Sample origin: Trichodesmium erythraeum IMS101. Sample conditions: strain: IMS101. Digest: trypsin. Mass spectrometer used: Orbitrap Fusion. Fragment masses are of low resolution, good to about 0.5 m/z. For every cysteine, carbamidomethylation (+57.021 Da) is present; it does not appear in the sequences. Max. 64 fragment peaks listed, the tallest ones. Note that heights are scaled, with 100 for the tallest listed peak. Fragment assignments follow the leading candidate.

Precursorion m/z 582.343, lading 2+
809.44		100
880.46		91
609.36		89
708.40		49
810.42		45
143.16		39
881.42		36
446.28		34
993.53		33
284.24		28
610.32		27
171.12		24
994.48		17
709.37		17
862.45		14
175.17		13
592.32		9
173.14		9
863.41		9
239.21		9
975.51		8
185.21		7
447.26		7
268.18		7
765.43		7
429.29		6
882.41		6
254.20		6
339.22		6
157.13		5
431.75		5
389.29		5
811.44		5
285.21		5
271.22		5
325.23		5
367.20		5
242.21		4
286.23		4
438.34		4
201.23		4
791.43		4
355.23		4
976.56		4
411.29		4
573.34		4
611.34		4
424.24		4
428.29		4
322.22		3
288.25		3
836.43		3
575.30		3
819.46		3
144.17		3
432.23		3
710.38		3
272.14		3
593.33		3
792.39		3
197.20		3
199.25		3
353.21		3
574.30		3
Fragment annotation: {"809.44": "y7", "880.46": "y8", "609.36": "y5", "708.40": "y6", "810.42": "y7 M+1", "143.16": "a2", "881.42": "y8 M+1", "446.28": "y4", "993.53": "y9", "284.24": "b3", "610.32": "y5 M+1", "171.12": "b2", "994.48": "y9 M+1", "709.37": "y6 M+1", "862.45": "y8-18", "175.17": "y1", "592.32": "y5-17", "863.41": "y8-18 M+1", "975.51": "y9-18", "447.26": "y4 M+1", "429.29": "y4-17", "157.13": "y1-18", "389.29": "y3", "271.22": "y2-17", "438.34": "b5-18", "791.43": "y7-18", "355.23": "b4", "573.34": "p-18(2+)", "288.25": "y2", "593.33": "y5-17 M+1"}
Possible peptides: {"GILATVYGTLR": "almost certain"}
PTMs: none
Formula: C53H90N14O15
Monoisotopic mass: 1162.6710 Da
Share of listed intensity explained: 83%
Protein match: N-acetyl-gamma-glutamyl-phosphate reductase (argC, Q110V5)
Residues: 246-256
Order not shown by the fragments: G1-I2